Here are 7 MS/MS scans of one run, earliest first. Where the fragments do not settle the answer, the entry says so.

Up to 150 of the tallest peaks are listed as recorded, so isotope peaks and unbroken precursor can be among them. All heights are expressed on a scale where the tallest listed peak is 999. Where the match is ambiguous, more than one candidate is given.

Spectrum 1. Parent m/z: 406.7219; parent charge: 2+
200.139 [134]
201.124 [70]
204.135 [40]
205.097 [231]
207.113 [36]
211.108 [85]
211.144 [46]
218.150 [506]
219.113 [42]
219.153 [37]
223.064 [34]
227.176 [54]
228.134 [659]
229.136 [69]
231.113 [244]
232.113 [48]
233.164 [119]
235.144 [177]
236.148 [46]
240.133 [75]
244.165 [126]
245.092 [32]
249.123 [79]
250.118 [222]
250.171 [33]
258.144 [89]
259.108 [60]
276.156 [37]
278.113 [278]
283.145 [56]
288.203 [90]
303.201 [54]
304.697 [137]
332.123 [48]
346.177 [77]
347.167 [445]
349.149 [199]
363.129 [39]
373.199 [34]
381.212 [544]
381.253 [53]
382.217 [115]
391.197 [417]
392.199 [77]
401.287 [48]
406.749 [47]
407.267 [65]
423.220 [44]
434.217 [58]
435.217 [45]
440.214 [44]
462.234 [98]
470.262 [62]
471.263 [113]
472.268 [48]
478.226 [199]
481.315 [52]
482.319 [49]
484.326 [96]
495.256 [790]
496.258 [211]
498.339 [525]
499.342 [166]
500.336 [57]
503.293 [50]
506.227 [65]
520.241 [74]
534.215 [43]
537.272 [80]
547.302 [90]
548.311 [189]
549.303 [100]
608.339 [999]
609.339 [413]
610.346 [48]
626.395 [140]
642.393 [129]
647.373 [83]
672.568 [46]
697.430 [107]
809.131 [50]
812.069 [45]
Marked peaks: 218.150 [y2 +AK], 381.212 [y3 +Y], 495.256 [y4 +N], 608.339 [y5 +I], 205.097 [b2 +GF], 200.139 [y2-H2O], 201.124 [y2-NH3], 478.226 [y4-NH3], 349.149 [NYA internal], 391.197 [INY internal], 462.234 [INYA internal], 219.153 [y2 M+1], 382.217 [y3 M+1], 392.199 [INY internal M+1], 496.258 [y4 M+1], 609.339 [y5 M+1], 610.346 [y5 M+2]
Proposed peptide: GFINYAK - 0.95

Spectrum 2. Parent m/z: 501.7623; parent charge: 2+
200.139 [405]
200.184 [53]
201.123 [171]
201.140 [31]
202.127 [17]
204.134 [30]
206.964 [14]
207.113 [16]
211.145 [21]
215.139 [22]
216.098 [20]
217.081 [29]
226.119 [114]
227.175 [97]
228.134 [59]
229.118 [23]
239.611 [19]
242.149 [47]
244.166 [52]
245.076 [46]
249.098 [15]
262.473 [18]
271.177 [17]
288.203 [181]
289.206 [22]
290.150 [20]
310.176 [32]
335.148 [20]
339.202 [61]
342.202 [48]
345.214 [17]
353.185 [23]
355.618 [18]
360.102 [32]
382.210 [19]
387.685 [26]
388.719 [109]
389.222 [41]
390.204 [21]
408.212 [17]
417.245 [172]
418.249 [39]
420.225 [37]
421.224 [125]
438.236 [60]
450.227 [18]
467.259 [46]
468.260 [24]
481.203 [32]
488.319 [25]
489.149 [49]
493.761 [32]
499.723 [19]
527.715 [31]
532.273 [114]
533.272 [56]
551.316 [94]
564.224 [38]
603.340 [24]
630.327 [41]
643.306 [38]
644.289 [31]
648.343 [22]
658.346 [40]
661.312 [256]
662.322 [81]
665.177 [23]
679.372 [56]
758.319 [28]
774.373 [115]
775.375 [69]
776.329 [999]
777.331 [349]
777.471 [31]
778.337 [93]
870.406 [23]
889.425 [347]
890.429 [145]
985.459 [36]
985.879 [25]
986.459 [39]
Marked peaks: 288.203 [y2 +IR], 417.245 [y3 +E], 532.273 [y4 +D], 661.312 [y5 +E], 889.425 [y7 +LD], 227.175 [b2 +LL], 342.202 [b3 +D], 271.177 [y2-NH3], 643.306 [y5-H2O], 644.289 [y5-NH3], 201.123 [LD-CO internal], 217.081 [DE-CO internal], 229.118 [LD internal], 245.076 [DE internal], 360.102 [DED internal], 489.149 [DEDE internal], 202.127 [LD-CO internal M+1], 289.206 [y2 M+1], 418.249 [y3 M+1], 662.322 [y5 M+1], 890.429 [y7 M+1]
Proposed peptide: LLDEDEIR - 0.99

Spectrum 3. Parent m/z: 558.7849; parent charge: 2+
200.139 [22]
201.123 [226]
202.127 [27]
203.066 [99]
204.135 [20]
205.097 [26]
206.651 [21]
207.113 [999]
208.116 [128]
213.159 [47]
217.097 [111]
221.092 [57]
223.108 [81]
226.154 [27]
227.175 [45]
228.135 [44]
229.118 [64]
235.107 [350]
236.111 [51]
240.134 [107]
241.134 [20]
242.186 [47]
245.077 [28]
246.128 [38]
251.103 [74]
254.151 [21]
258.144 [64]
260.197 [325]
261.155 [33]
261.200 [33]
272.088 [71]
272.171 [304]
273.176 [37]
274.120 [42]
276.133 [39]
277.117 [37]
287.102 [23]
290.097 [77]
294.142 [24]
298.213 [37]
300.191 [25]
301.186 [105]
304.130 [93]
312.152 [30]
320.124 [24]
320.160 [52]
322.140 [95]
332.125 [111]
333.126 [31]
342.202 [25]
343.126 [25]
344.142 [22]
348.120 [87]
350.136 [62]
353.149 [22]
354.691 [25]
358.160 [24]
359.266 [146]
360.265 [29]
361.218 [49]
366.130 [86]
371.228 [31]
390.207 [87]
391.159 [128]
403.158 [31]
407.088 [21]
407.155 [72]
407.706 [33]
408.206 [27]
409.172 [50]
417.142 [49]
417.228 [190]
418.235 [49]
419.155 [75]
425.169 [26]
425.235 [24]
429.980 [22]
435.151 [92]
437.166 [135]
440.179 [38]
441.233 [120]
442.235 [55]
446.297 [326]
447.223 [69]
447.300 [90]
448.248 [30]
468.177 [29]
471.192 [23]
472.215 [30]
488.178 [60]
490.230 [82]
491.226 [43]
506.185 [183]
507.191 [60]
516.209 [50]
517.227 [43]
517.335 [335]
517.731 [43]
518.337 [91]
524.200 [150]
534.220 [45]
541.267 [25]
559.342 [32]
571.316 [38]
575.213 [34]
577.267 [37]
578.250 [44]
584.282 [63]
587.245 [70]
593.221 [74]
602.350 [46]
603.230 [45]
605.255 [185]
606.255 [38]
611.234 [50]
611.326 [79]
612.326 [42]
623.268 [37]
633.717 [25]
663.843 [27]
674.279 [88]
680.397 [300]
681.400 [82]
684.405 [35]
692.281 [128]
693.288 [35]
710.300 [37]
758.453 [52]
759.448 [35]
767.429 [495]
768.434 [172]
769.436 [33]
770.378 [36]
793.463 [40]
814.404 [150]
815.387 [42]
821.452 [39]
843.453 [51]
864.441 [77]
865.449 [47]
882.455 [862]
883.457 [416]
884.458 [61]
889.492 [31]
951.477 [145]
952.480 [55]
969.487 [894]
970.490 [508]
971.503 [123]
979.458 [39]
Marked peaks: 260.197 [y2 +IK], 359.266 [y3 +V], 446.297 [y4 +S], 517.335 [y5 +A], 680.397 [y6 +Y], 767.429 [y7 +S], 882.455 [y8 +D], 969.487 [y9 +S], 235.107 [b2 +FS], 350.136 [b3 +D], 437.166 [b4 +S], 242.186 [y2-H2O], 864.441 [y8-H2O], 951.477 [y9-H2O], 217.097 [b2-H2O], 332.125 [b3-H2O], 419.155 [b4-H2O], 207.113 [a2], 322.140 [a3], 409.172 [a4], 203.066 [SD internal], 213.159 [VI internal], 223.108 [SY-CO internal], 240.134 [ASV-H2O internal], 251.103 [SY internal], 258.144 [ASV internal], 272.088 [SDS-H2O internal], 290.097 [SDS internal], 300.191 [SVI internal], 348.120 [DSY-H2O internal], 366.130 [DSY internal], 371.228 [ASVI internal], 208.116 [a2 M+1], 236.111 [b2 M+1], 261.200 [y2 M+1], 333.126 [b3-H2O M+1], 447.300 [y4 M+1], 518.337 [y5 M+1], 681.400 [y6 M+1], 768.434 [y7 M+1], 769.436 [y7 M+2], 865.449 [y8-H2O M+1], 883.457 [y8 M+1], 884.458 [y8 M+2], 952.480 [y9-H2O M+1], 970.490 [y9 M+1]
Proposed peptide: FSDSYASVIK - 0.99

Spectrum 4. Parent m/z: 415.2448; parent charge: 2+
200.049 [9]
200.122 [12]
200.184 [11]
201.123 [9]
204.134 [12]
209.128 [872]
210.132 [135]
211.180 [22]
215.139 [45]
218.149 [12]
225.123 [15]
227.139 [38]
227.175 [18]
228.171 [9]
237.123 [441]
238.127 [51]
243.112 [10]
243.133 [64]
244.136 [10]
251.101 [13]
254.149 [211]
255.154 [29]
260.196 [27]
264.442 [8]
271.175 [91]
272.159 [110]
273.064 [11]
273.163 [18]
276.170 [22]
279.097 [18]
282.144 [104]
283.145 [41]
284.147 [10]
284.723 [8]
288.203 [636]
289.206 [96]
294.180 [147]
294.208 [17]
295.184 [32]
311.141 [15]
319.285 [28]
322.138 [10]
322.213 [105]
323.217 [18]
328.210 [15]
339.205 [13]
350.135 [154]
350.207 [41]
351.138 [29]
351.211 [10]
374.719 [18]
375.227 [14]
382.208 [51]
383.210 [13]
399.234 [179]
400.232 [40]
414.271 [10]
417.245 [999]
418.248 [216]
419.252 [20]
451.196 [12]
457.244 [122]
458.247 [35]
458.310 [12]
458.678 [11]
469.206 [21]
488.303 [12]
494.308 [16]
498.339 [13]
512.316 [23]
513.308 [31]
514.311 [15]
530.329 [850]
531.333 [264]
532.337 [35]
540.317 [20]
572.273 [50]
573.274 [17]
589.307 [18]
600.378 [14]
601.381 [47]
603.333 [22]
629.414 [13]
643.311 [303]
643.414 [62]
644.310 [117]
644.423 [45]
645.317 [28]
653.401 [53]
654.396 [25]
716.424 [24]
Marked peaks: 288.203 [y2 +LR], 417.245 [y3 +E], 530.329 [y4 +L], 294.180 [y5^2 +G], 243.133 [b2 +LE], 271.175 [y2-NH3], 399.234 [y3-H2O], 512.316 [y4-H2O], 513.308 [y4-NH3], 225.123 [b2-H2O], 282.144 [b3-H2O], 215.139 [a2], 272.159 [a3], 244.136 [b2 M+1], 273.163 [a3 M+1], 283.145 [b3-H2O M+1], 284.147 [b3-H2O M+2], 289.206 [y2 M+1], 418.248 [y3 M+1], 419.252 [y3 M+2], 514.311 [y4-NH3 M+1], 531.333 [y4 M+1], 532.337 [y4 M+2]
Proposed peptide: LEGLELR - 0.40; alternatively LDALELR - 0.30

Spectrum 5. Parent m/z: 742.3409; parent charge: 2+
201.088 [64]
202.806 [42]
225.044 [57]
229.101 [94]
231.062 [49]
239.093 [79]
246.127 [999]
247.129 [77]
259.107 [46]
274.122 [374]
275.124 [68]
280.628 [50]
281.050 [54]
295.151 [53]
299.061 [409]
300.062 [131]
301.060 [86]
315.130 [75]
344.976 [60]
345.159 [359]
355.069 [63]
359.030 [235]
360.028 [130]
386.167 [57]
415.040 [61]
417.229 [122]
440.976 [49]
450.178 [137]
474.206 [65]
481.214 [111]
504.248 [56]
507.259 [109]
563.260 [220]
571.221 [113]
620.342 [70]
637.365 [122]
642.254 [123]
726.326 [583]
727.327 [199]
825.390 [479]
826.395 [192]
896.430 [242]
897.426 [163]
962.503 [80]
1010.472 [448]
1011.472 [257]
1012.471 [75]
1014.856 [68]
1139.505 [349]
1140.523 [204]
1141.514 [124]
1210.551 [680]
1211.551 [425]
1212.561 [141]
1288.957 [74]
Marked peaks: 450.178 [y3 +C[Carbamidomethyl]DR], 563.260 [y4 +L], 726.326 [y5 +Y], 825.390 [y6 +V], 896.430 [y7 +A], 1010.472 [y8 +N], 1139.505 [y9 +E], 1210.551 [y10 +A], 274.122 [b2 +C[Carbamidomethyl]L], 345.159 [b3 +A], 474.206 [b4 +E], 571.221 [b5-NH3], 642.254 [b6-NH3], 246.127 [a2], 201.088 [AE internal], 315.130 [AEN internal], 386.167 [AENA internal], 247.129 [a2 M+1], 275.124 [b2 M+1], 727.327 [y5 M+1], 826.395 [y6 M+1], 897.426 [y7 M+1], 1011.472 [y8 M+1], 1012.471 [y8 M+2], 1211.551 [y10 M+1], 1212.561 [y10 M+2]
Proposed peptide: C[Carbamidomethyl]LAENAVYLC[Carbamidomethyl]DR - 0.99

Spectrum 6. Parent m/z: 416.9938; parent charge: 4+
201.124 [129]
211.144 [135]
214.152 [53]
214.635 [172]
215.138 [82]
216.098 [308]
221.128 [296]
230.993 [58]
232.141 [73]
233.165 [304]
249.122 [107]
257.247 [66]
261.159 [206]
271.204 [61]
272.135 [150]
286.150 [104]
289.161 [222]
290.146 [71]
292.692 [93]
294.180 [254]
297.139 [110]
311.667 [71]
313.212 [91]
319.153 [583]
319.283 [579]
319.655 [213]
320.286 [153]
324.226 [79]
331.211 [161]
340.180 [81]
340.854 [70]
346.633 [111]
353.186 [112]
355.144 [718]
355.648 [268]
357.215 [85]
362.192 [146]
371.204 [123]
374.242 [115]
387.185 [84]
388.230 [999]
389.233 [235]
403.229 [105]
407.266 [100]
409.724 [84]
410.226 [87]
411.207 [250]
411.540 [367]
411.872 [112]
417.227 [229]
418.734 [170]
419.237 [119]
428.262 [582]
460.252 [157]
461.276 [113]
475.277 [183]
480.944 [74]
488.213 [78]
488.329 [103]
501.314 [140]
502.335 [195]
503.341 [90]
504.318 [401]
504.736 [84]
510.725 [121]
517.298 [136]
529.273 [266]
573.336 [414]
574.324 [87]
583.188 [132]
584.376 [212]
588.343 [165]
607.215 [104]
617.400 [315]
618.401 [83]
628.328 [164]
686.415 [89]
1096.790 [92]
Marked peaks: 289.161 [y2 +NR], 388.230 [y3 +V], 501.314 [y4 +I], 588.343 [y5 +S], 357.215 [b3 +KID], 311.667 [b5^2 +QH], 362.192 [b6^2 +T], 418.734 [b7^2 +L], 475.277 [b8^2 +L], 272.135 [y2-NH3], 371.204 [y3-NH3], 353.186 [b6-H2O^2], 409.724 [b7-H2O^2], 410.226 [b7-NH3^2], 389.233 [y3 M+1], 419.237 [b7^2 M+1]
Proposed peptide: KIDQHTLLQSIVNR - 0.99

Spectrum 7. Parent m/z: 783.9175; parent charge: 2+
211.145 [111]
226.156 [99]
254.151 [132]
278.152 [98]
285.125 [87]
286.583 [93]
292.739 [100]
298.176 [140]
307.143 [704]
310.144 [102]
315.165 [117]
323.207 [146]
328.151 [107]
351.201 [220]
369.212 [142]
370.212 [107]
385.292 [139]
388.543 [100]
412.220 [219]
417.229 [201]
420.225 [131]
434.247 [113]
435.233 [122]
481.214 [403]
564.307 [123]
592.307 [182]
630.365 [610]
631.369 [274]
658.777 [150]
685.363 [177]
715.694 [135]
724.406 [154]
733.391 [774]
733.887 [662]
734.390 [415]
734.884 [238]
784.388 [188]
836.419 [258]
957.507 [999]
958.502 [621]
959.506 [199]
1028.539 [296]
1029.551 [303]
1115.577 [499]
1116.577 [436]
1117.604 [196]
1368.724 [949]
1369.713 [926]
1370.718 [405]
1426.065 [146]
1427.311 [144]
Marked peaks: 307.143 [y2 +C[Carbamidomethyl]K], 420.225 [y3 +L], 630.365 [y5 +PL], 957.507 [y8 +PTE], 1028.539 [y9 +A], 1115.577 [y10 +S], 1368.724 [y13 +PGV], 733.391 [y14^2 +P], 278.152 [b3-H2O], 592.307 [b7-H2O], 211.145 [PL internal], 254.151 [PGV internal], 315.165 [GVSA internal], 328.151 [PTE internal], 351.201 [PPGV internal], 412.220 [PGVSA internal], 631.369 [y5 M+1], 733.887 [y14^2 M+1], 734.390 [y14^2 M+2], 958.502 [y8 M+1], 959.506 [y8 M+2], 1029.551 [y9 M+1], 1116.577 [y10 M+1]
Proposed peptide: TPPGVSAPTEPLLC[Carbamidomethyl]K - 0.99

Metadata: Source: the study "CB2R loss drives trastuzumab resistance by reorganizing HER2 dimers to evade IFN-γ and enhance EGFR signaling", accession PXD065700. The sample originates from Homo sapiens. Sample conditions: strain: HEK293T; material: cells; genotype: HER2 overexpression. Peptides were produced with trypsin as the protease. Instrument and fragmentation method: Q Exactive, HCD.